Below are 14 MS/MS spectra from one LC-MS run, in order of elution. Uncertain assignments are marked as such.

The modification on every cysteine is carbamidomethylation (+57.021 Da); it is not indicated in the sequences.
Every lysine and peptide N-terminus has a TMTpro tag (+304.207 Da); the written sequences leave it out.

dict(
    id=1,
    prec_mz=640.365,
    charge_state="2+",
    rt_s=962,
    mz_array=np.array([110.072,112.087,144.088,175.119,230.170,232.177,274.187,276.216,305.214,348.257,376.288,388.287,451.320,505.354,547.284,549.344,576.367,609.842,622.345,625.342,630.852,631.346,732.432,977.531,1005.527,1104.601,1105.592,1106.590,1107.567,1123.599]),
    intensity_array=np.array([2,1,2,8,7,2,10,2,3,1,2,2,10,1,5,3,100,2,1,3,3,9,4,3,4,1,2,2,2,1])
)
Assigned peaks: 175.119 (y1+), 274.187 (y2+), 547.284 (y5+), 732.432 (b4+), 1005.527 (b7+), 1104.601 (b8+), 977.531 (a7+), 630.852 (p-H2O++), 631.346 (p-NH3++), 112.087 (imm. R-NH3), 305.214 (cleaved tag)
Putative IDs:
1. GRVDGSEVR as its M+1 isotope (prob. 0.35)

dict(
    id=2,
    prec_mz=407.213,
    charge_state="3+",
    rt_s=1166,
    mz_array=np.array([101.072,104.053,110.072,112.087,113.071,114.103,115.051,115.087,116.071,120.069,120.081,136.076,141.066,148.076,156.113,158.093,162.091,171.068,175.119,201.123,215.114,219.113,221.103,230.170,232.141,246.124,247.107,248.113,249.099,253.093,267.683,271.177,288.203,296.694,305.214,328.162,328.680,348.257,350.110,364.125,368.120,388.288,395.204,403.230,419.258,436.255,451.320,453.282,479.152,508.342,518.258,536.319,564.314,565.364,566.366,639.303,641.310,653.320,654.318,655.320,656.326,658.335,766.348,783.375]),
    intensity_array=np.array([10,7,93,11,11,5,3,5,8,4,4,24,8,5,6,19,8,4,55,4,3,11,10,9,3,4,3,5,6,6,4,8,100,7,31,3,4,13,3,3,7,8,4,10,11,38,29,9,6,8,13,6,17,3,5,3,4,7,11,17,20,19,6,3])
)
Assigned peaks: 175.119 (y1+), 288.203 (y2+), 403.230 (y3+), 518.258 (y4+), 655.320 (y5+), 328.162 (y5++), 783.375 (y6+), 436.255 (b1+), 564.314 (b2+), 158.093 (y1-NH3+), 271.177 (y2-NH3+), 766.348 (y6-NH3+), 536.319 (a2+), 253.093 (int(HD)), 368.120 (int(HDD)), 101.072 (imm. Q), 104.053 (imm. M), 110.072 (imm. H), 112.087 (imm. R-NH3), 305.214 (cleaved tag), 656.326 (y5+ 13C)
Putative IDs:
1. MQHDDIR as its M+1 isotope (prob. 0.99)

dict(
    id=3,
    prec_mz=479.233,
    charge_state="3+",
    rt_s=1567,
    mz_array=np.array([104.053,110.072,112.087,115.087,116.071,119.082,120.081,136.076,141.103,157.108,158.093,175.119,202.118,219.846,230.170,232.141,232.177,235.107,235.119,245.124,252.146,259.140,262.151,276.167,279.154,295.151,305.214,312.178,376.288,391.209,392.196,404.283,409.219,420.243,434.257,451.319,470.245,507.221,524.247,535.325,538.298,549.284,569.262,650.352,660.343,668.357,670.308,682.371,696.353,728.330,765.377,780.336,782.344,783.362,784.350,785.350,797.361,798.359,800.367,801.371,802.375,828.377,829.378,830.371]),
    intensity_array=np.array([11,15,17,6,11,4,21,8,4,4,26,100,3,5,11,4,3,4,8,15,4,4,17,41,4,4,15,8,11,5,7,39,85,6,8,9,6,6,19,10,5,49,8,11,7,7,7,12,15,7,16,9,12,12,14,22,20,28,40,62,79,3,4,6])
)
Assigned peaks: 175.119 (y1+), 312.178 (y2+), 569.262 (y4+), 670.308 (y5+), 404.283 (b1+), 535.325 (b2+), 650.352 (b3+), 765.377 (b4+), 157.108 (y1-H2O+), 158.093 (y1-NH3+), 295.151 (y2-NH3+), 376.288 (a1+), 104.053 (imm. M), 110.072 (imm. H), 112.087 (imm. R-NH3), 305.214 (cleaved tag)
Putative IDs:
1. VMDDTCPHR as its M+1 isotope (prob. 0.99)

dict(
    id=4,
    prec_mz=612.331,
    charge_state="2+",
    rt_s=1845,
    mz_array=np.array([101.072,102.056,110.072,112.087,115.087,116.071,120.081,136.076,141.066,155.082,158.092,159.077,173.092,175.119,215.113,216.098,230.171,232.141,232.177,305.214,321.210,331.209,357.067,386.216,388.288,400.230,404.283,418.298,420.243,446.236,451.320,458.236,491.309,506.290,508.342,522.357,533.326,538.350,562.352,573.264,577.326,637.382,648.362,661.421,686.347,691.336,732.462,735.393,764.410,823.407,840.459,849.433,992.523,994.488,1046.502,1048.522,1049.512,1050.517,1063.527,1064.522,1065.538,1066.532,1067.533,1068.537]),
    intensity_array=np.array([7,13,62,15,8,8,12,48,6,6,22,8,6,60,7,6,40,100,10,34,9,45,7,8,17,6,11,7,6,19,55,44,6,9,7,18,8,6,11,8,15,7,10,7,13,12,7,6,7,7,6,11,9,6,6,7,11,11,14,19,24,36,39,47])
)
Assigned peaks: 175.119 (y1+), 232.141 (y2+), 691.336 (y7+), 404.283 (b1+), 533.326 (b2+), 764.410 (b5+), 992.523 (b7+), 158.092 (y1-NH3+), 215.113 (y2-NH3+), 102.056 (imm. E), 112.087 (imm. R-NH3), 305.214 (cleaved tag)
Putative IDs:
1. VESSGLN[Deamidated]GR (prob. 0.99)

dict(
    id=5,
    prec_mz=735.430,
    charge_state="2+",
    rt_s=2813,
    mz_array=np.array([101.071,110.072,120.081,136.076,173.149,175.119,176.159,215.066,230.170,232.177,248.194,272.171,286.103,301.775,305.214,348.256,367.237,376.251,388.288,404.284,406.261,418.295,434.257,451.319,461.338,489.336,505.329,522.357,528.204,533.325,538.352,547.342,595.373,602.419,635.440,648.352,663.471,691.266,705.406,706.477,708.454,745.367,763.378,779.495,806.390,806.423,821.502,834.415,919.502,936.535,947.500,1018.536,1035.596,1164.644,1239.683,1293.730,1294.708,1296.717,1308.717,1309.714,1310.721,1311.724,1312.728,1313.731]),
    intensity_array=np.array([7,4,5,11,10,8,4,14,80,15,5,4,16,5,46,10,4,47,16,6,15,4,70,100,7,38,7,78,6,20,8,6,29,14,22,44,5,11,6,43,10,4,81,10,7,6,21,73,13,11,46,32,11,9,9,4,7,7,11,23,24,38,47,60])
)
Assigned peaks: 451.319 (y1+), 522.357 (y2+), 635.440 (y3+), 706.477 (y4+), 821.502 (y5+), 936.535 (y6+), 1035.596 (y7+), 434.257 (b1+), 533.325 (b2+), 648.352 (b3+), 763.378 (b4+), 834.415 (b5+), 947.500 (b6+), 1018.536 (b7+), 919.502 (y6-NH3+), 745.367 (b4-H2O+), 406.261 (a1+), 505.329 (a2+), 806.423 (a5+), 305.214 (cleaved tag)
Putative IDs:
1. EVDDAIAK as its M+1 isotope (prob. 0.99)

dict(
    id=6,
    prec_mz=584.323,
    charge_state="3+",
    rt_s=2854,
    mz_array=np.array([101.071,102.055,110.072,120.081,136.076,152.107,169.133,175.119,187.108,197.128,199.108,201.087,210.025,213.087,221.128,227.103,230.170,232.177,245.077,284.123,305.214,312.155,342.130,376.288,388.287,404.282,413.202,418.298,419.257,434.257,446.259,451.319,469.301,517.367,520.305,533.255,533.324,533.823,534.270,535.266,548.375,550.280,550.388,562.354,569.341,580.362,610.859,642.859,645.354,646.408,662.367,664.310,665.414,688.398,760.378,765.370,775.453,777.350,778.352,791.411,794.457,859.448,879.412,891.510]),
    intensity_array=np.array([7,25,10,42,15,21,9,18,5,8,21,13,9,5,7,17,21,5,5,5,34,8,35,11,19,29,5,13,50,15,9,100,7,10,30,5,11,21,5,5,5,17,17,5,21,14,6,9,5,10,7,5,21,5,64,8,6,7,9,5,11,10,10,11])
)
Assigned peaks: 451.319 (y1+), 550.388 (y2+), 665.414 (y3+), 794.457 (y4+), 891.510 (y5+), 446.259 (y5++), 418.298 (b1+), 533.324 (b2+), 859.448 (b5+), 342.130 (int(DPE)), 102.055 (imm. E), 305.214 (cleaved tag)
Putative IDs:
1. IDPNDPEDVK as its M+1 isotope (prob. 0.99)

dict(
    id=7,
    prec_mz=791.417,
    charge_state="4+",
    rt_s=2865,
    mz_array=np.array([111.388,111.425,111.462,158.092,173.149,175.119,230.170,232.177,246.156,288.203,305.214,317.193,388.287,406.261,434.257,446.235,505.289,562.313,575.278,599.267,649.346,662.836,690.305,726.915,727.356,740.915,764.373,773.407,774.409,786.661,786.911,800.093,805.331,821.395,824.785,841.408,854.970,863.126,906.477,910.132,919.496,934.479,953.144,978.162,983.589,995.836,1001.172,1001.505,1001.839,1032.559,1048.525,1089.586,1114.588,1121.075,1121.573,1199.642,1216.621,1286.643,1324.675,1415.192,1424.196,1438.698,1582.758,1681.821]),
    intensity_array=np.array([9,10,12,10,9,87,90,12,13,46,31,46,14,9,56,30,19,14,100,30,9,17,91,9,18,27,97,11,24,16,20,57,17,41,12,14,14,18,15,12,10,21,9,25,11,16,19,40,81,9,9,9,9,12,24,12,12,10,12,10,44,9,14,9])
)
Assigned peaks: 175.119 (y1+), 246.156 (y2+), 317.193 (y3+), 446.235 (y4+), 575.278 (y5+), 690.305 (y6+), 805.331 (y7+), 1324.675 (y9+), 662.836 (y9++), 727.356 (y10++), 1582.758 (y11+), 1681.821 (y12+), 841.408 (y12++), 1114.588 (y14++), 1199.642 (y16++), 800.093 (y16+++), 910.132 (y20+++), 434.257 (b1+), 505.289 (b2+), 562.313 (b3+), 649.346 (b4+), 764.373 (b5+), 821.395 (b6+), 934.479 (b7+), 1048.525 (b8+), 740.915 (b9++), 854.970 (b11++), 919.496 (b12++), 824.785 (b15+++), 863.126 (b16+++), 158.092 (y1-NH3+), 406.261 (a1+), 786.661 (p-H2O++++), 786.911 (p-NH3++++), 305.214 (cleaved tag)
Putative IDs:
1. EAGSDGINKVEESKDDEEAAR as its M+1 isotope (prob. 0.99)

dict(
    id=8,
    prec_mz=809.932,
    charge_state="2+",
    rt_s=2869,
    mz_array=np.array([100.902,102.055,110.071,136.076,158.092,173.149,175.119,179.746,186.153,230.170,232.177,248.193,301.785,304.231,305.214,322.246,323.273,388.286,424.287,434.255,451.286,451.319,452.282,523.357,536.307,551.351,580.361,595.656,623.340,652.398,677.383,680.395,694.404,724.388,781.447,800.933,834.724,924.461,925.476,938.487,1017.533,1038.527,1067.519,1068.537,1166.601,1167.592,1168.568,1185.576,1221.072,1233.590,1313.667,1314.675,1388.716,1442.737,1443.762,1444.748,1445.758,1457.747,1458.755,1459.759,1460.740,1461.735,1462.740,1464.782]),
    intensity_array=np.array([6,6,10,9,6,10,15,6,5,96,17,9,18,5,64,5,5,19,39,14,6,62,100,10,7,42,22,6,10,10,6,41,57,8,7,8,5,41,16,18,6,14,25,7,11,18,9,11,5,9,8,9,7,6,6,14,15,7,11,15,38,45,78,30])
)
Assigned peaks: 451.319 (y1+), 580.361 (y2+), 694.404 (y3+), 1067.519 (y6+), 452.282 (b1+), 551.351 (b2+), 680.395 (b3+), 924.461 (b5+), 677.383 (y3-NH3+), 424.287 (a1+), 523.357 (a2+), 652.398 (a3+), 102.055 (imm. E), 305.214 (cleaved tag)
Putative IDs:
1. FVEEDNEK as its M+1 isotope (prob. 0.99)

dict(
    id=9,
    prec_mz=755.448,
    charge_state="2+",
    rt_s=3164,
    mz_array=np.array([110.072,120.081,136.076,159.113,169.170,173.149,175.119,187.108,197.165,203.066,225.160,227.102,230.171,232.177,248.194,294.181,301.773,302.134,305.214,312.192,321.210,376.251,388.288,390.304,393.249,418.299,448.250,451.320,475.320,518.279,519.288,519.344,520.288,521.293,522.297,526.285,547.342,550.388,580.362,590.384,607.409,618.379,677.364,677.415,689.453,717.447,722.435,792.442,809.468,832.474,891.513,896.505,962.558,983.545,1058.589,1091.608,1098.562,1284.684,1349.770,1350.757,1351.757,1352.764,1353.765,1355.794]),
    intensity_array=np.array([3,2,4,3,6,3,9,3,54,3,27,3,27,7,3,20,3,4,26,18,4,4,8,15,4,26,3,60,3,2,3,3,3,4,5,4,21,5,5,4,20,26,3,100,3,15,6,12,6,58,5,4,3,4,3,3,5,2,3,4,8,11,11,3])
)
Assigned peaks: 451.320 (y1+), 580.362 (y2+), 677.415 (y3+), 792.442 (y4+), 891.513 (y5+), 418.299 (b1+), 547.342 (b2+), 618.379 (b3+), 717.447 (b4+), 832.474 (b5+), 390.304 (a1+), 519.344 (a2+), 590.384 (a3+), 689.453 (a4+), 227.102 (int(PE)), 305.214 (cleaved tag)
Putative IDs:
1. IEAVDPEK as its M+1 isotope (prob. 0.99)

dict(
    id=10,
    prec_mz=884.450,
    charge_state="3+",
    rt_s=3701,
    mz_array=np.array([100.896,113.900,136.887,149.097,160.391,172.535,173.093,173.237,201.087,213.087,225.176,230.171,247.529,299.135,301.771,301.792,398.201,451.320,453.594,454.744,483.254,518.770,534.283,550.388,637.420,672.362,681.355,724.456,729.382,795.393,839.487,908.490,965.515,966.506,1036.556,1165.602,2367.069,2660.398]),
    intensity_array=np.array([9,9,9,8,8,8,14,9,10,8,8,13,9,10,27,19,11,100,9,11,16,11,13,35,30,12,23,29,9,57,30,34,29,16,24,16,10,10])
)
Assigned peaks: 451.320 (y1+), 550.388 (y2+), 637.420 (y3+), 724.456 (y4+), 839.487 (y5+), 534.283 (b2+), 681.355 (b3+), 795.393 (b4+), 908.490 (b5+), 965.515 (b6+), 1036.556 (b7+), 1165.602 (b8+), 173.093 (int(TA)), 201.087 (int(AE))
Putative IDs:
1. DNFNLGAESQTAEEDSSVK as its M+2 isotope (prob. 0.98)

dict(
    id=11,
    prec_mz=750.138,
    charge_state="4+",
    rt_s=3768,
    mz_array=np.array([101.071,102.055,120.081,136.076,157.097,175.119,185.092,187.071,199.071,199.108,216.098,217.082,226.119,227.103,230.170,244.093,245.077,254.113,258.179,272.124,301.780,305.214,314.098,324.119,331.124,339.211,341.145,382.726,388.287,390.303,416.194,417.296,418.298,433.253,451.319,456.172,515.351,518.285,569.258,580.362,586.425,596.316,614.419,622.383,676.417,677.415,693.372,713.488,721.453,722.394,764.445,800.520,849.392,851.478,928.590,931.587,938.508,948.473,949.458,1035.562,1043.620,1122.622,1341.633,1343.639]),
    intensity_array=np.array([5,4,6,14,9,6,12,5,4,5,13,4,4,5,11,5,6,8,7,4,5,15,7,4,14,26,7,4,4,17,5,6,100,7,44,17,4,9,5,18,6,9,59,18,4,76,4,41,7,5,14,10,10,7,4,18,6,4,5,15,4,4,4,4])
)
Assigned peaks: 451.319 (y1+), 580.362 (y2+), 677.415 (y3+), 339.211 (y3++), 764.445 (y4+), 382.726 (y4++), 851.478 (y5+), 938.508 (y6+), 1035.562 (y7+), 518.285 (y7++), 418.298 (b1+), 515.351 (b2+), 614.419 (b3+), 713.488 (b4+), 800.520 (b5+), 390.303 (a1+), 586.425 (a3+), 157.097 (int(SP-CO)), 185.092 (int(SP)), 187.071 (int(GE)), 199.071 (int(ES-H2O)), 199.108 (int(PE-CO)), 216.098 (int(SQ)), 217.082 (int(ES)), 227.103 (int(PE)), 244.093 (int(QD)), 245.077 (int(DE)), 254.113 (int(SPS-H2O)), 272.124 (int(SPS)), 331.124 (int(SQD)), 101.071 (imm. Q), 102.055 (imm. E), 305.214 (cleaved tag)
Putative IDs:
1. IPVVSQDESGN[Deamidated]GSLGESPSSSPEK as its M+1 isotope (prob. 0.70)
2. IPVVSQDESGNGSLGESPSSSPEK as its M+2 isotope (prob. 0.20)

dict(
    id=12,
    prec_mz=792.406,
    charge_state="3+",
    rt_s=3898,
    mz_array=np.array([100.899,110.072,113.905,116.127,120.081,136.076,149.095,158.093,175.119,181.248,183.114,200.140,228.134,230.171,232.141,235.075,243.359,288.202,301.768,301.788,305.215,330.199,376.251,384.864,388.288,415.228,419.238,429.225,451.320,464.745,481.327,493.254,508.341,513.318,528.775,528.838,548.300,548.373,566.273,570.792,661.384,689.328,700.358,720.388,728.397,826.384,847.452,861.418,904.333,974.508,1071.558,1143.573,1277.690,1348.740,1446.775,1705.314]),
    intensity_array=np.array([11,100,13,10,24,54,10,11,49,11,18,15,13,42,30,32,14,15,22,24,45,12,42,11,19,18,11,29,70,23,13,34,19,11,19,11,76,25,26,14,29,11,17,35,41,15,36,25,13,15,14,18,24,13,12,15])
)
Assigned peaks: 175.119 (y1+), 288.202 (y2+), 419.238 (y3+), 861.418 (y7+), 974.508 (y8+), 376.251 (b1+), 720.388 (b4+), 429.225 (b5++), 464.745 (b6++), 493.254 (b7++), 528.775 (b8++), 700.358 (b11++), 158.093 (y1-NH3+), 570.792 (b9-NH3++), 110.072 (imm. H), 305.215 (cleaved tag)
Putative IDs:
1. ASQEHAGATLELPSEEMLR as its M+2 isotope (prob. 0.99)

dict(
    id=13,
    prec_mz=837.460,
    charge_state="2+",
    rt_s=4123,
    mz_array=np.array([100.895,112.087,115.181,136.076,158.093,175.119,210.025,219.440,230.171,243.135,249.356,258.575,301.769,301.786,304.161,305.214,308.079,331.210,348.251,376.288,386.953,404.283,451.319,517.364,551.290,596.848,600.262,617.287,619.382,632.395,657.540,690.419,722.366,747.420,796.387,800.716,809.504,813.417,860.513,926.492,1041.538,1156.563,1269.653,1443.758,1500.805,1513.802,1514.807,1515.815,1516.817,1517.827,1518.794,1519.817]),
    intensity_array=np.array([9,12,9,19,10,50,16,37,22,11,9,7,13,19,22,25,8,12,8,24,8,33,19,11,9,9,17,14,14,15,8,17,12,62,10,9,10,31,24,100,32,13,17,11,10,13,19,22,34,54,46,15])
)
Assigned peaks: 175.119 (y1+), 304.161 (y2+), 617.287 (y5+), 813.417 (y7+), 926.492 (y8+), 1041.538 (y9+), 1156.563 (y10+), 1269.653 (y11+), 404.283 (b1+), 517.364 (b2+), 632.395 (b3+), 747.420 (b4+), 860.513 (b5+), 158.093 (y1-NH3+), 600.262 (y5-NH3+), 796.387 (y7-NH3+), 376.288 (a1+), 112.087 (imm. R-NH3), 305.214 (cleaved tag)
Putative IDs:
1. VIDDIPVPSEER as its M+1 isotope (prob. 0.99)

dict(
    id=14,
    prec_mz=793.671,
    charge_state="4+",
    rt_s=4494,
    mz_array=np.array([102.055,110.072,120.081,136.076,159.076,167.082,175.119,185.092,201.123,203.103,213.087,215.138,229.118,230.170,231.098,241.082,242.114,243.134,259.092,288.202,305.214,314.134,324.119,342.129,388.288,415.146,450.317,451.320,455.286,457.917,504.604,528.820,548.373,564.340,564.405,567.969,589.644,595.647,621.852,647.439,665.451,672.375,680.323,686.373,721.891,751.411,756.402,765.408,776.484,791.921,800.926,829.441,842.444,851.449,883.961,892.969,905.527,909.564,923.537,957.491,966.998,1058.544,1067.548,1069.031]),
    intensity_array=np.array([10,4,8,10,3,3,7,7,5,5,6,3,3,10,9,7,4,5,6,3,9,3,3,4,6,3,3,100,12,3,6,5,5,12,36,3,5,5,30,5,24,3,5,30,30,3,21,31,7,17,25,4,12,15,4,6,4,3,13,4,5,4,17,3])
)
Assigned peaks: 451.320 (y1+), 564.405 (y2+), 665.451 (y3+), 923.537 (y5+), 909.564 (b3+), 455.286 (b3++), 528.820 (b4++), 564.340 (b5++), 621.852 (b6++), 686.373 (b7++), 721.891 (b8++), 765.408 (b9++), 800.926 (b10++), 851.449 (b11++), 647.439 (y3-H2O+), 776.484 (y4-H2O+), 905.527 (y5-H2O+), 756.402 (b9-H2O++), 791.921 (b10-H2O++), 842.444 (b11-H2O++), 892.969 (b12-H2O++), 957.491 (b13-H2O++), 159.076 (int(AS)), 185.092 (int(TT-H2O)), 201.123 (int(DI-CO)), 203.103 (int(TT)), 213.087 (int(TE-H2O)), 215.138 (int(TL)), 229.118 (int(DI)), 231.098 (int(TE)), 241.082 (int(EE-H2O)), 243.134 (int(IE)), 259.092 (int(EE)), 102.055 (imm. E), 120.081 (imm. F), 305.214 (cleaved tag)
Putative IDs:
1. KGDFADEASATTESDIEETLK as its M+2 isotope (prob. 0.99)

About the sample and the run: Sample: Arabidopsis thaliana. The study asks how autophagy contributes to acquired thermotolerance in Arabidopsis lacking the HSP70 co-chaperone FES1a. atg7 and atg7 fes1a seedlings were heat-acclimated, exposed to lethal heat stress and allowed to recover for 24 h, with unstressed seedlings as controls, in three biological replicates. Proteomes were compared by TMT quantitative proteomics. Recorded for this sample: material: seedlings; medium: MS solid medium. Proteolysis: trypsin. Which instrument and fragmentation? Q Exactive HF and HCD.